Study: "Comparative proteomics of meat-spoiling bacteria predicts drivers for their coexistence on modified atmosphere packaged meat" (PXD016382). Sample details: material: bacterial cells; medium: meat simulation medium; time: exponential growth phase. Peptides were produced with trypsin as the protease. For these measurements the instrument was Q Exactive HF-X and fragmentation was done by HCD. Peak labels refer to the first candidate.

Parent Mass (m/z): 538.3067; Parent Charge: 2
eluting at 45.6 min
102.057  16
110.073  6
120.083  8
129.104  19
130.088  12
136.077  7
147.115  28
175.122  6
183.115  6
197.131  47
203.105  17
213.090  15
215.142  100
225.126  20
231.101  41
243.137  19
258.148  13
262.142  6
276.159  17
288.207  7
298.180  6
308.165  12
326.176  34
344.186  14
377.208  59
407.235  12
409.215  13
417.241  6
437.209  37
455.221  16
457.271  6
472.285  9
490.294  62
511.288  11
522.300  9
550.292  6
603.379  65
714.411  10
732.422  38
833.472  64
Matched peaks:
147.115 y(1)
276.159 y(2)
377.208 y(3)
490.294 y(4)
603.379 y(5)
732.422 y(6)
833.472 y(7)
417.241 y(7)^2+
243.137 b(2)
344.186 b(3)
129.104 y(1)-H2O
130.088 y(1)-NH3
258.148 y(2)-H2O
472.285 y(4)-H2O
714.411 y(6)-H2O
225.126 b(2)-H2O
326.176 b(3)-H2O
455.221 b(4)-H2O
102.057 a(1)
215.142 a(2)
203.105 int(TE-CO)
213.090 int(TE-H2O)
231.101 int(TE)
457.271 int(LTEI)
Possible peptides:
  ELTEILTEK 0.99
Theoretical neutral mass: 1074.5809 Da; Share of listed intensity explained: 78%; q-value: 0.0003; Observed mass: 1074.599 Da